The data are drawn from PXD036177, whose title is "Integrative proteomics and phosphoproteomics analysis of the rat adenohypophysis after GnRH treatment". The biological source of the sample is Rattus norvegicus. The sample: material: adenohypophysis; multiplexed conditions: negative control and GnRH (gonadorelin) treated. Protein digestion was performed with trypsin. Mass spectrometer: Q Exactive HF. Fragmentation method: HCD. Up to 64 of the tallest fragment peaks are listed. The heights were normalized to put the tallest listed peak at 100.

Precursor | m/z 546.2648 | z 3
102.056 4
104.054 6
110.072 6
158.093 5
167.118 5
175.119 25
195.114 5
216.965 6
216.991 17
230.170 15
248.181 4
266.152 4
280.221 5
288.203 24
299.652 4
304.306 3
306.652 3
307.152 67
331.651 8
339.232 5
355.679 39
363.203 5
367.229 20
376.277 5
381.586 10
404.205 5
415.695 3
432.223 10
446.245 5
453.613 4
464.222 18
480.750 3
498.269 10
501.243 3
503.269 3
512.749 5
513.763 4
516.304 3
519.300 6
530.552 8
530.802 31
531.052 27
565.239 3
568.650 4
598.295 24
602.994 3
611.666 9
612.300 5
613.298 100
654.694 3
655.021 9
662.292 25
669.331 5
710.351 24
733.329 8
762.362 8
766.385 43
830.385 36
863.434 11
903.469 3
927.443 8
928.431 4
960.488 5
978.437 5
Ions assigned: 175.119: y1, 565.239: y4, 662.292: y5, 331.651: y5^2, 733.329: y6, 830.385: y7, 415.695: y7^2, 927.443: y8, 464.222: y8^2, 512.749: y9^2, 367.229: b1, 498.269: b2, 613.298: b3, 307.152: b3^2, 710.351: b4, 355.679: b4^2, 404.205: b5^2, 158.093: y1-NH3, 501.243: y4-CH4SO, 598.295: y5-CH4SO, 299.652: y5-CH4SO^2, 669.331: y6-CH4SO, 766.385: y7-CH4SO, 863.434: y8-CH4SO, 432.223: y8-CH4SO^2, 960.488: y9-CH4SO, 480.750: y9-CH4SO^2, 339.232: a1, 167.118: int. PP-CO, 195.114: int. PP, 266.152: int. PPA, 363.203: int. PPPA, 104.054: imm M, 110.072: imm H, 230.170: tag ion
First choice: (tmt)-HMDPPPAPM(ox)QDR
Confidence in the match: near certain
Mods: a TMT 6/10/11-plex tag on the N-terminus and oxidation on M9
Calculated monoisotopic mass: 1635.7700 Da
Mass error: +1.5 ppm
Share of listed intensity explained: 72%
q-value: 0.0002
From protein: Microtubule-associated protein 1B (Map1b, P15205)
Location: 2190-2201
Organism: Rattus norvegicus
Measured neutral mass: 1635.773 Da